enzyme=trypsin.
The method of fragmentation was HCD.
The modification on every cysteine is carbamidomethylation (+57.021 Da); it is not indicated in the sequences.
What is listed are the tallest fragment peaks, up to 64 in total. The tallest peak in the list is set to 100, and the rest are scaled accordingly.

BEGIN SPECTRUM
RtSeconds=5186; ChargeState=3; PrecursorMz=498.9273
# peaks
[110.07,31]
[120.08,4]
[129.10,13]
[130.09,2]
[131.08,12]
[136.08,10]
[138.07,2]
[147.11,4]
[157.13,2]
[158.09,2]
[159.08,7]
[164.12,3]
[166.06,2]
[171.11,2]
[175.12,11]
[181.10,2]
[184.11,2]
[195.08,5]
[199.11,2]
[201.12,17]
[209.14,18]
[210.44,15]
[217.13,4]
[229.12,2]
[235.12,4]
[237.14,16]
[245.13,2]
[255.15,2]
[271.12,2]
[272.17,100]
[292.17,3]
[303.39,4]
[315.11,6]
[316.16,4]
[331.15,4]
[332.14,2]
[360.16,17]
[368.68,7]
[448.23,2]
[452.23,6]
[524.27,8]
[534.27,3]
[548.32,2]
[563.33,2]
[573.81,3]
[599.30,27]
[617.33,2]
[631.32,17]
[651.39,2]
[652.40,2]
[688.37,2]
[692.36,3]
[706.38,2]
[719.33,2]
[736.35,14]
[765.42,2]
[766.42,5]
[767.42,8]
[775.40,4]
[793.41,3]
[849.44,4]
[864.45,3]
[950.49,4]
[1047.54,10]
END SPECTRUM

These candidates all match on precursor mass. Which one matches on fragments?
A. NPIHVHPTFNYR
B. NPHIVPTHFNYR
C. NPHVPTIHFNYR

Pick C, NPHVPTIHFNYR.

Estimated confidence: 0.99
Identified fragments: 110.07 -> imm(H) | 599.30 -> y4 | 736.35 -> y5 | 175.12 -> y1 | 136.08 -> imm(Y) | 1047.54 -> y8 | 524.27 -> y8²⁺ | 368.68 -> y5²⁺ | 452.23 -> y3 | 195.08 -> b2-NH3 | 849.44 -> y6 | 120.08 -> imm(F) | 950.49 -> y7 | 331.15 -> b3-H2O | 573.81 -> y9²⁺ | 719.33 -> y5-NH3 | 332.14 -> b3-NH3 | 448.23 -> b4 | 158.09 -> y1-NH3 | 184.11 -> a2